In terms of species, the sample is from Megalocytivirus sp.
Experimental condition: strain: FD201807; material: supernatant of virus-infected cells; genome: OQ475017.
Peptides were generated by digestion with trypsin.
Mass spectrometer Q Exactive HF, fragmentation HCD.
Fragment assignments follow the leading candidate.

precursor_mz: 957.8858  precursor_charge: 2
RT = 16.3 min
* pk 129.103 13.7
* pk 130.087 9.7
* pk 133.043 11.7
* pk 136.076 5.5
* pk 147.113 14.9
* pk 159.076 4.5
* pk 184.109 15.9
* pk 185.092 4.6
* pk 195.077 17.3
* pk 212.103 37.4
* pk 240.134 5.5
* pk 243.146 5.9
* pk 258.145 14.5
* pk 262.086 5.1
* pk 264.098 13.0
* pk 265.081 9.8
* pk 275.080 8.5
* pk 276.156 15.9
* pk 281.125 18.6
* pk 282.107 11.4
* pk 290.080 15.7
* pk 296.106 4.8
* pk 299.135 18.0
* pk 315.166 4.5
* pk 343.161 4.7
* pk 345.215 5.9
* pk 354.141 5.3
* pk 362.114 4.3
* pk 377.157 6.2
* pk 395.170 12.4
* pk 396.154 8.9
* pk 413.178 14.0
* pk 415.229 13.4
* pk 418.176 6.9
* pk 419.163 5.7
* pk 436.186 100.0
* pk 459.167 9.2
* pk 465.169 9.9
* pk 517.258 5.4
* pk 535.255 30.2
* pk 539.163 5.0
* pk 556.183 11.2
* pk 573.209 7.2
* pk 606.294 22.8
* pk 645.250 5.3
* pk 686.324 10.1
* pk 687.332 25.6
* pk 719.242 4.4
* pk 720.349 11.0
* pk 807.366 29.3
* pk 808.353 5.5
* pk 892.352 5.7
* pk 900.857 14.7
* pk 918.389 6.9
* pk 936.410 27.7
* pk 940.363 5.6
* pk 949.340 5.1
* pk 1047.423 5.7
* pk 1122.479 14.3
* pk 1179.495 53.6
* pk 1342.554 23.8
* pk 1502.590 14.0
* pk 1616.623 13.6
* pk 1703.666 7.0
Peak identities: [(129.10, "y1-H2O"), (130.09, "y1-NH3"), (133.04, "immonium C(cam)"), (136.08, "immonium Y"), (147.11, "y1"), (184.11, "a2"), (185.09, "internal-PS"), (195.08, "b2-NH3"), (212.10, "b2"), (258.15, "y2-H2O"), (262.09, "internal-C[Carbamidomethyl]E-CO"), (275.08, "internal-NC[Carbamidomethyl]"), (276.16, "y2"), (281.13, "b3-H2O"), (282.11, "b3-NH3"), (290.08, "internal-C[Carbamidomethyl]E"), (299.14, "b3"), (362.11, "internal-SNC[Carbamidomethyl]"), (395.17, "b4-H2O"), (396.15, "b4-NH3"), (413.18, "b4"), (418.18, "y3-H2O"), (419.16, "y3-NH3"), (436.19, "y3"), (459.17, "internal-PSNC[Carbamidomethyl]"), (535.26, "y4"), (556.18, "b5-NH3"), (573.21, "b5"), (606.29, "y5"), (719.24, "b6-NH3"), (807.37, "y7"), (892.35, "y15-NH3^2+"), (900.86, "y15^2+"), (936.41, "y8"), (1122.48, "y9"), (1179.50, "y10"), (1342.55, "y11"), (1502.59, "y12"), (1616.62, "y13"), (1703.67, "y14")]
What it could be:
* NPSNC[Carbamidomethyl]YGE[Carbamidomethyl]ESNAVC[Carbamidomethyl]EK, probability 90%
Chemical formula: C75H115N23O32S2 | Source protein: Alpha-2-macroglobulin (A2M, Q7SIH1) | Precursor neutral mass: 1913.757 Da | Residues the ladder does not order: S10-N11